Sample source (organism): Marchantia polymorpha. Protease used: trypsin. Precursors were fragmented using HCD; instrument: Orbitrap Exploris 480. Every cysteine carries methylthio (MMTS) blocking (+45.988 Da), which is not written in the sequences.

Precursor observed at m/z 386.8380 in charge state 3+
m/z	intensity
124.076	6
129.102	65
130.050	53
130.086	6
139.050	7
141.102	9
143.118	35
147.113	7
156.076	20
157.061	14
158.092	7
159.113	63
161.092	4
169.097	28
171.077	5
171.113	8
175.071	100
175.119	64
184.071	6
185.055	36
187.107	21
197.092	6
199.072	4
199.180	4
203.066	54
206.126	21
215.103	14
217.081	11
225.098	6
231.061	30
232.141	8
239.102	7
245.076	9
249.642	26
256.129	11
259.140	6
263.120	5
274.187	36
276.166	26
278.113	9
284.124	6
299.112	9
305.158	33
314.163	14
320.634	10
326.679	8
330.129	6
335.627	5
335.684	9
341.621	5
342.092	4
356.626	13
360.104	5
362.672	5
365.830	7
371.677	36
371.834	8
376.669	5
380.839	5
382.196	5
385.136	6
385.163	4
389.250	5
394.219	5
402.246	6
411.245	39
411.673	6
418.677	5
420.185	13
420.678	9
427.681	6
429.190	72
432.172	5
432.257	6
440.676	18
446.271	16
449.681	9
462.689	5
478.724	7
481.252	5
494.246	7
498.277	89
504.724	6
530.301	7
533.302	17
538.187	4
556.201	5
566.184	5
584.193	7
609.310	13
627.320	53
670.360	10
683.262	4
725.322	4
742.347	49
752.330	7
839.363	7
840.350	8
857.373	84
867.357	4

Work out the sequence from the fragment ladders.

The precursor m/z of 386.8380 at charge 3+ translates to a neutral mass of 1157.492 Da.

Beginning at water plus a proton (19.018), read the y ions from the C-terminus:
y1 175.119: +156.101 = R
y2 274.187: +99.068 = V
y3 411.245: +137.058 = H
y4 498.277: +87.032 = S
y5 627.320: +129.043 = E
y6 742.347: +115.027 = D
y7 857.373: +115.026 = D
Step from the final y ion to the whole peptide (MH+): 301.13 = a gap that this step does not resolve

These steps get as far as [301.13]DDESHVR, leaving the gaps open.

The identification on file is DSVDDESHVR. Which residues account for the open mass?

Gap 301.13 -> DSV (301.127)
The whole peptide comes to 1157.495 Da, against 1157.492 measured.

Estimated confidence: confident, 99%
Fragment ions:
- a2, 175.071
- y4, 498.277
- y7, 857.373
- y7++, 429.190
- y1, 175.119
- int(SV-CO), 159.113
- b2, 203.066
- y5, 627.320
- y6, 742.347
- y3, 411.245
- b2-H2O, 185.055
- y6++, 371.677
- y2, 274.187
- y5-H2O++, 305.158
- int(DD), 231.061
- int(SV-H2O), 169.097
- y4++, 249.642
- y3++, 206.126
- int(SV), 187.107
- y5++, 314.163
- int(VD), 215.103
- y5-H2O, 609.310
- y7-H2O++, 420.185
- int(ES), 217.081
- y7-NH3++, 420.678
- int(DE), 245.076
- y7-NH3, 840.350
- y1-NH3, 158.092
- y7-H2O, 839.363
- y8++, 478.724
- int(SH), 225.098
- b3-H2O, 284.124
- int(VDD), 330.129
- precursor-H2O+++, 380.839
- y6-H2O++, 362.672
- y4-NH3, 481.252
- int(DDE), 360.104
- y3-NH3, 394.219
- int(DDE-H2O), 342.092
- int(ES-H2O), 199.072
- y6-NH3, 725.322